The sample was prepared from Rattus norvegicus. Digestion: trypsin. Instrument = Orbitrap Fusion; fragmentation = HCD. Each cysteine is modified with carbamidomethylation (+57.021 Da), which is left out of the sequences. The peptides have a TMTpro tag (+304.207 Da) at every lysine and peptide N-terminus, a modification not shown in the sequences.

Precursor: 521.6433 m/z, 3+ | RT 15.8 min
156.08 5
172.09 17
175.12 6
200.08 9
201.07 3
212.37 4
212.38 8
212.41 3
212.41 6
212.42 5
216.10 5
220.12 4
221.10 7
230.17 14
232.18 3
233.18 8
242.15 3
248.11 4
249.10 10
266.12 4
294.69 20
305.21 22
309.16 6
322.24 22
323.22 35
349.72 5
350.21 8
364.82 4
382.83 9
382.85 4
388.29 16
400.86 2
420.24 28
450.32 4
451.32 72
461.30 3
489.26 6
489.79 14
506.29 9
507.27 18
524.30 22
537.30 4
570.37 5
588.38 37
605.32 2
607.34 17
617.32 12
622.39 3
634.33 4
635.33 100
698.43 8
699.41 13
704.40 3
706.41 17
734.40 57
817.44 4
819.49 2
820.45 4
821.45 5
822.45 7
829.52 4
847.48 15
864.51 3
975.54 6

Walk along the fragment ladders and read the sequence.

Converting the precursor at m/z 521.6433 (3+) to neutral mass gives 1561.908 Da.

y ions in order from the C-terminus, measured from water plus a proton (19.018):
y1 451.32: +432.30 = K(+304.21)
y2 588.38: +137.06 = H
y4 829.52: +241.14 = a gap that fits L/I + Q (order open)
Difference between MH+ and the last y ion: 733.40 = a stretch of undetermined residues

Beginning at a proton (1.007), read the b ions from the N-terminus:
b1 420.24: +419.23 = D with the terminal +304.21
b2 507.27: +87.03 = S
b3 635.33: +128.06 = Q
b4 734.40: +99.07 = V
b5 847.48: +113.08 = L/I
b6 975.54: +128.06 = Q
From the last b ion to the whole peptide (MH+ - H2O): 569.36 = a gap that fits H + K(+304.21) (order open)

Matched to DSQVLQHK, 1561.907 Da calc. The mass differences alone cannot distinguish L from I.

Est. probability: 99%
Fragment ions: 216.10 int(SQ), 242.15 int(LQ), 266.12 int(QH), 294.69 y2++, 305.21 tag ion, 350.21 y3-NH3++, 420.24 b1+, 451.32 y1+, 489.26 b2-H2O+, 507.27 b2+, 570.37 y2-H2O+, 588.38 y2+, 607.34 a3+, 617.32 b3-H2O+, 635.33 b3+, 698.43 y3-H2O+, 699.41 y3-NH3+, 706.41 a4+, 734.40 b4+, 819.49 a5+, 829.52 y4+, 847.48 b5+, 975.54 b6+